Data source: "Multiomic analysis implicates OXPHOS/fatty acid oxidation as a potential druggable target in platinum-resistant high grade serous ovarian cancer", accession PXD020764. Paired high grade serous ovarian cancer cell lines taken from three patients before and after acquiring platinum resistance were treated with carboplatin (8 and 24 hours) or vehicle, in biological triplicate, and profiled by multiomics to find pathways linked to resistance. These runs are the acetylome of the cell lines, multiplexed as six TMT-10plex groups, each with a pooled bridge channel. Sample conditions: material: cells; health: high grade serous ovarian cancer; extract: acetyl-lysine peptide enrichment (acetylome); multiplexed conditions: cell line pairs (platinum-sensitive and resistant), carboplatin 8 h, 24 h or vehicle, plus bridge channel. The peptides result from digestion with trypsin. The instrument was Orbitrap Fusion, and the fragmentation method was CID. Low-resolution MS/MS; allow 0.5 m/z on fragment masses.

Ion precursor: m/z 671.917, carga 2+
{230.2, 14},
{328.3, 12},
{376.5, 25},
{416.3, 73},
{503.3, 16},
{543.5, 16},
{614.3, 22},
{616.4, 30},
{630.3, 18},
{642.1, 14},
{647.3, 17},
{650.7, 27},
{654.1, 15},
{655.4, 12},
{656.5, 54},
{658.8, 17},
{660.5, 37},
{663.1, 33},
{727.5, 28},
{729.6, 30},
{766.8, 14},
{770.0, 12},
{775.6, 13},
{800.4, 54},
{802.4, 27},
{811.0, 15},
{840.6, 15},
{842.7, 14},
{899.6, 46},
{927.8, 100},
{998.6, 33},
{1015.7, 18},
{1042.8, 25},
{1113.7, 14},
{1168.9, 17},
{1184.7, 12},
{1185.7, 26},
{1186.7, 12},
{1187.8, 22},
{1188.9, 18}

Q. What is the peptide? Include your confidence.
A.
- (tmt)-ADSLLAVVK(ac)R | confident, 99%

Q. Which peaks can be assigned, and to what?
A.
328.3,y2-NH3
416.3,b2
503.3,b3
543.5,y4
614.3,y5
616.4,b4
663.1,precursor-H2O 2+
727.5,y6
729.6,b5
800.4,b6
840.6,y7
899.6,b7
927.8,y8
998.6,b8
1042.8,y9
1168.9,b9

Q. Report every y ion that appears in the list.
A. y4, y5, y6, y7, y8 and y9.

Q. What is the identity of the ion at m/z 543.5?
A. Peak m/z 543.5 -> y4: the last 4 residues (VVKR), charge 1+.

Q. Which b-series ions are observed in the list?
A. b2, b3, b4, b5, b6, b7, b8 and b9.